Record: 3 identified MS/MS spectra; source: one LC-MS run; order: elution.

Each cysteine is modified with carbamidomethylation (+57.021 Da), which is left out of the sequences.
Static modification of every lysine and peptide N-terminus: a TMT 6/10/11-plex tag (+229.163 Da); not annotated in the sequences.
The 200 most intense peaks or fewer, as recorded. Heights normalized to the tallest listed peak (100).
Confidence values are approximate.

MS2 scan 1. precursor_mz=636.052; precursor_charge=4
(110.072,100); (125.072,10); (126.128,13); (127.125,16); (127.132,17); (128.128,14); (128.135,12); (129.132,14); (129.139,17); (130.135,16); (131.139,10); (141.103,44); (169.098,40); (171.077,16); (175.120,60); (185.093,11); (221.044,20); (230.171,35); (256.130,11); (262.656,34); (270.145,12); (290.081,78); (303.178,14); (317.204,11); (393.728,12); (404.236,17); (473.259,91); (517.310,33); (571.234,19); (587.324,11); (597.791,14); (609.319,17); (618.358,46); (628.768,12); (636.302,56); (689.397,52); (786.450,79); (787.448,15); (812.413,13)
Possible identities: {"SSS[Phospho]PGAGGGHSTSTSTSPATTLQR": "85%", "none of these": "15%"}
Formula: C96[13C]4H167N31[15N]O43P | Measured neutral mass: 2540.179 Da | Order taken from the database: P4-S17, T21-L22
Ions assigned:
175.12: y1
303.18: y2
517.31: y4
618.36: y5
689.40: y6
786.45: y7
393.73: y7++
317.20: b1
404.24: b2
571.23: b3
473.26: b3-H3PO4
812.41: b8-H3PO4
597.79: b12-H3PO4++
141.10: internal-PA-CO
169.10: internal-PA
185.09: internal-SP
256.13: internal-SPA
270.15: internal-PAT
110.07: immonium H
230.17: cleaved tag
126.13: reporter
127.13: reporter
127.13: reporter
128.13: reporter
128.14: reporter
129.13: reporter
129.14: reporter
130.14: reporter
131.14: reporter
787.45: y7 M+1

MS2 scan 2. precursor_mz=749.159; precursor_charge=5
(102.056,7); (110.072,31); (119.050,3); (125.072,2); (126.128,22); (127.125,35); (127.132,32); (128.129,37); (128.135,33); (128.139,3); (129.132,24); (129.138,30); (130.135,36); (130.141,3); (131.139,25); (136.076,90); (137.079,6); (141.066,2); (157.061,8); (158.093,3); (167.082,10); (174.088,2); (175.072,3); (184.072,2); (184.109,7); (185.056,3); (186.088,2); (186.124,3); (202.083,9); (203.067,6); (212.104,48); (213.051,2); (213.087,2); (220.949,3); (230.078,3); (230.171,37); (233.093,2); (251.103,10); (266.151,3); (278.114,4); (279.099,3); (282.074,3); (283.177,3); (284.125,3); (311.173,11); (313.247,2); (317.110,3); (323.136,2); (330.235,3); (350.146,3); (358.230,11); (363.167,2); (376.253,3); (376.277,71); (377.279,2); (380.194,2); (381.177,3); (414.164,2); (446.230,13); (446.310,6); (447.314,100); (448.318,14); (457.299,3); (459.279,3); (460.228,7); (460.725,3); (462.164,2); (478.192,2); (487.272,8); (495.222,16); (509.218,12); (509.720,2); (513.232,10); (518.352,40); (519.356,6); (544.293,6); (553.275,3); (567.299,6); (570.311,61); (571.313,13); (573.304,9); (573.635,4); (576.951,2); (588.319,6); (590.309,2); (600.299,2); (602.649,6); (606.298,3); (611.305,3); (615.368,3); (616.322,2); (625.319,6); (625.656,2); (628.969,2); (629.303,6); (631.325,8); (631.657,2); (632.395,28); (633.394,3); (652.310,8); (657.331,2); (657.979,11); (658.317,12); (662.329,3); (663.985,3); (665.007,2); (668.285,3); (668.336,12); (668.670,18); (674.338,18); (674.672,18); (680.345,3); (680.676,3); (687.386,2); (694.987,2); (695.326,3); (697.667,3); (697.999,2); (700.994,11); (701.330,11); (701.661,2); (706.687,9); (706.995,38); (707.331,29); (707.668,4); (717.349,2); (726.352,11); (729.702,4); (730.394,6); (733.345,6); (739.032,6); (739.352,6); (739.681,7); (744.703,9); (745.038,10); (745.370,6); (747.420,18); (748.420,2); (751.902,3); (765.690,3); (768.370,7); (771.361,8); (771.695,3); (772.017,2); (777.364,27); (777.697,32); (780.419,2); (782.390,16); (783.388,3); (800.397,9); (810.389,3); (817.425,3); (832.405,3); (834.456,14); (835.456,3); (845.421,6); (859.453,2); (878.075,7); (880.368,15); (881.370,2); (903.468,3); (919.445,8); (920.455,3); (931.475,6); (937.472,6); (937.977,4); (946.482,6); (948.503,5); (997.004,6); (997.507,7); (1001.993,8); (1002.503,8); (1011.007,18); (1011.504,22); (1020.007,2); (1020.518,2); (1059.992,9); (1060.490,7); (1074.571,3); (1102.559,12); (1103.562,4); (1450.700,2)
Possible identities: {"QET[Phospho]PDHPKEGASSSEPNVSDYNSDNAAK": "99%"}
Formula: C145[13C]12H245N39[15N]3O61P | Measured neutral mass: 3740.759 Da | Order taken from the database: P4-D5, P7-G10, S19-Y21
Ions assigned:
376.28: y1
447.31: y2
518.35: y3
632.40: y4
747.42: y5
834.46: y6
948.50: y7
358.23: b1
487.27: b2
668.29: b3
880.37: b5
509.22: b6++
553.28: b10+++
576.95: b11+++
663.99: b14+++
1059.99: b15++
707.00: b15+++
739.35: b16+++
777.36: b17+++
810.39: b18+++
615.37: y4-NH3
730.39: y5-NH3
817.43: y6-NH3
931.48: y7-NH3
570.31: b3-H3PO4
782.39: b5-H3PO4
919.45: b6-H3PO4
460.23: b6-H3PO4++
687.39: b8-H3PO4++
751.90: b9-H3PO4++
780.42: b10-H3PO4++
859.45: b12-H3PO4++
946.48: b14-H3PO4++
1011.01: b15-H3PO4++
330.24: a1
459.28: a2
157.06: internal-SS-H2O
158.09: internal-NA-CO
174.09: internal-NS-CO
175.07: internal-SS
184.07: internal-NS-H2O
184.11: internal-PN-CO
185.06: internal-SD-H2O
186.09: internal-NA
202.08: internal-NS
203.07: internal-SD
212.10: internal-PN
213.09: internal-PD
230.08: internal-DN
251.10: internal-DY-CO
278.11: internal-YN
279.10: internal-DY
311.17: internal-PNV
317.11: internal-NSD
350.15: internal-PDH
513.23: internal-PNVSD
102.06: immonium E
110.07: immonium H
136.08: immonium Y
230.17: cleaved tag
126.13: reporter
127.13: reporter
127.13: reporter
128.13: reporter
128.14: reporter
128.14: reporter
129.13: reporter
129.14: reporter
130.14: reporter
130.14: reporter
131.14: reporter
137.08: immonium Y M+1
377.28: y1 M+1
448.32: y2 M+1
460.73: b6-H3PO4++ M+1
509.72: b6++ M+1
519.36: y3 M+1
571.31: b3-H3PO4 M+1
633.39: y4 M+1
707.33: b15+++ M+1
707.67: b15+++ M+2
739.68: b16+++ M+1
748.42: y5 M+1
777.70: b17+++ M+1
783.39: b5-H3PO4 M+1
835.46: y6 M+1
881.37: b5 M+1
920.46: b6-H3PO4 M+1
1011.50: b15-H3PO4++ M+1
1060.49: b15++ M+1

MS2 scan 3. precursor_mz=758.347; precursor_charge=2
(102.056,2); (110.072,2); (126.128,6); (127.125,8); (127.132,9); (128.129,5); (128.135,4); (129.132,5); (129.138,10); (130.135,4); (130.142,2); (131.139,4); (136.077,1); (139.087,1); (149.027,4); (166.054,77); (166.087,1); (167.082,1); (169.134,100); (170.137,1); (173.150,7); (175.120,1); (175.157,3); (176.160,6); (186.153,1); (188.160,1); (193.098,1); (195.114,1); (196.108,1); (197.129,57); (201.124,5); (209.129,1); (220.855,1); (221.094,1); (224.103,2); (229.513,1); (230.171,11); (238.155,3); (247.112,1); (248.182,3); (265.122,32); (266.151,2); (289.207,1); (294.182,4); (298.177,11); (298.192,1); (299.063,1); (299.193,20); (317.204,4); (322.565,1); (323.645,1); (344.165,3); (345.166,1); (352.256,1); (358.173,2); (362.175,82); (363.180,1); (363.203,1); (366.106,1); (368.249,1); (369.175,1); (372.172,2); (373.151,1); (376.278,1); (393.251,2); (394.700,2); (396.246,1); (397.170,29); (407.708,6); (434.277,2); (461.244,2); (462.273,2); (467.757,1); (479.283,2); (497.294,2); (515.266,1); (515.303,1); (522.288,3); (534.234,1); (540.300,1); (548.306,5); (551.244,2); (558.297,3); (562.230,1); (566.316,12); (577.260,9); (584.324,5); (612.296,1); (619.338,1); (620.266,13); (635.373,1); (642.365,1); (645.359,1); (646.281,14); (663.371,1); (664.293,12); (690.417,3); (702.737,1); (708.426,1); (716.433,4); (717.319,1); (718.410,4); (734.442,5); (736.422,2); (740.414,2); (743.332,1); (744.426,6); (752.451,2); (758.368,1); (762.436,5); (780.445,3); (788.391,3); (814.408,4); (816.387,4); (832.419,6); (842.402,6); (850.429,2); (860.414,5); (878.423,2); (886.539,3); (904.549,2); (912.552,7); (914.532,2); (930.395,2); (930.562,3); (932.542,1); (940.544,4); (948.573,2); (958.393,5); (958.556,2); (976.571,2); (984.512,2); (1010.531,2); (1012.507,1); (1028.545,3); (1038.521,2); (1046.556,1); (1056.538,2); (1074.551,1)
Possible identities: {"S[Phospho]PTS[Phospho]PVPVPVM[Oxidation]": "95%"}
Formula: C58[13C]4H105N12[15N]O24P2S | Measured neutral mass: 1514.679 Da | Order taken from the database: P2-V6
Ions assigned:
166.05: y1
265.12: y2
362.18: y3
461.24: y4
558.30: y5
397.17: b1
958.39: b6
102.06: y1-CH4SO
201.12: y2-CH4SO
247.11: y2-H2O
298.18: y3-CH4SO
344.17: y3-H2O
690.42: y7-CH4SO
396.25: b2-H3PO4
497.29: b3-H3PO4
577.26: b3-H2O
664.29: b4-H3PO4
860.41: b6-H3PO4
1056.54: b8-H3PO4
369.18: a1
930.40: a6
294.18: internal-PVP
366.11: internal-PTS[Phospho]
393.25: internal-PVPV
562.23: internal-PTS[Phospho]PV
230.17: cleaved tag
126.13: reporter
127.13: reporter
127.13: reporter
128.13: reporter
128.14: reporter
129.13: reporter
129.14: reporter
130.14: reporter
130.14: reporter
131.14: reporter
345.17: y3-H2O M+1
363.18: y3 M+1

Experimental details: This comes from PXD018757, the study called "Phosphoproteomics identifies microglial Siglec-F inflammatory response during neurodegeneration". The sample comes from Mus musculus. The sample: method: TMT labelled, phosphopeptide enrichment, LC-MS/MS. The protein sample was treated with trypsin for digestion. The method of fragmentation was HCD.